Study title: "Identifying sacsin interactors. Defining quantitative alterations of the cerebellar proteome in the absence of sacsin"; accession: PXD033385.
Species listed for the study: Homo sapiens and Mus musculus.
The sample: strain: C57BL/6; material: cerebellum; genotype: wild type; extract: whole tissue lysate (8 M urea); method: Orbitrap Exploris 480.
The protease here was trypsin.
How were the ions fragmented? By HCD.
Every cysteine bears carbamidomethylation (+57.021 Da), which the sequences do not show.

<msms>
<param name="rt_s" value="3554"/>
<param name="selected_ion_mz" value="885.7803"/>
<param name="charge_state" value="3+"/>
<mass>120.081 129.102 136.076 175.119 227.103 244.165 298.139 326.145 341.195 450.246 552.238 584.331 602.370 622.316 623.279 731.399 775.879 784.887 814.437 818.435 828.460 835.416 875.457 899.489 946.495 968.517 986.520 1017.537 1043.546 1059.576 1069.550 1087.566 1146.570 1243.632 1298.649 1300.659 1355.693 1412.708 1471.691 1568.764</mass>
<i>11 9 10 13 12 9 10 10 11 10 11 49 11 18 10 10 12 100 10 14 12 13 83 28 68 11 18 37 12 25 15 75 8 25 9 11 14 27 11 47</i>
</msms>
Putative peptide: ARGLWPFASTPGGGGPEAAGSEQSLVR (prob. 99%)
Formula: C116H179N35O37 | Calculated mass: 2654.3201 Da | Error: -0.4 ppm | Bond coverage: 17 of 26 | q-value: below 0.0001 | Precursor neutral mass: 2654.319 Da | Order not fixed by the main ion series: A1-W5, P11-G13, Q23-V26
Labelled peaks:
120.081 imm. F
175.119 y1
227.103 int PE
298.139 int PEA
326.145 int PGGGG
341.195 b6^2
450.246 b8^2
584.331 b5
602.370 y5
622.316 y12^2
731.399 y6
775.879 y17-18^2
784.887 y17^2
818.435 y7
828.460 b7
835.416 y18^2
875.457 y8
899.489 b8
946.495 y9
968.517 b9-18
986.520 b9
1017.537 y10
1059.576 a10
1069.550 b10-18
1087.566 b10
1146.570 y11
1243.632 y12
1298.649 b13
1300.659 y13
1355.693 b14
1412.708 b15
1568.764 y17